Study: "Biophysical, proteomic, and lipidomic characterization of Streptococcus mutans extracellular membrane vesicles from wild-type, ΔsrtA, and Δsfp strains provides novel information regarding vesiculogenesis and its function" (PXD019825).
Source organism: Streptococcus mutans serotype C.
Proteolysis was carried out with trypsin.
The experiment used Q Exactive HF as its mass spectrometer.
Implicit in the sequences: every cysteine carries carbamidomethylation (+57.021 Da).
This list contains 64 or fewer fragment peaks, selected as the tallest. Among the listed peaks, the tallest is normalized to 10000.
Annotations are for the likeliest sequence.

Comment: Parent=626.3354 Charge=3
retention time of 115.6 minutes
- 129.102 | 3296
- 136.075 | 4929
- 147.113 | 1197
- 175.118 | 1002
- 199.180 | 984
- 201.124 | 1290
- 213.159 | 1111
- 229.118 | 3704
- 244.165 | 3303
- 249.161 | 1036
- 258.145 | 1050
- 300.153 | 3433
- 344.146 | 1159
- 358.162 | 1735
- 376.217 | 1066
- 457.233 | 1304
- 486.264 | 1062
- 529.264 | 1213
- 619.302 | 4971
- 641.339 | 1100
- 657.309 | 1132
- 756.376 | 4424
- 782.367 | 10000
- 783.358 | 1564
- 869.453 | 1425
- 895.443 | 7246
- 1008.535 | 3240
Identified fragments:
147.113,y1
376.217,y3
619.302,y5
782.367,y6
895.443,y7
1008.535,y8
229.118,b2
358.162,b3
457.233,b4
756.376,b7
869.453,b8
129.102,y1-18
258.145,y2-17
486.264,y4-18
201.124,a2
213.159,int VI
300.153,int IDA
344.146,int DEV
136.075,imm(Y)
Best candidate: LDEVIDALILYDQTQK
How sure: firm, 99%
PTMs: none; Intensity explained: 84%; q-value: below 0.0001; Source protein: Peptide chain release factor 1 (prfA, Q8DU64); Location: 338-353; Taxon: Streptococcus mutans; Stretches of unproven order: L1-D2, I5-A7, D12-Q13, T14-Q15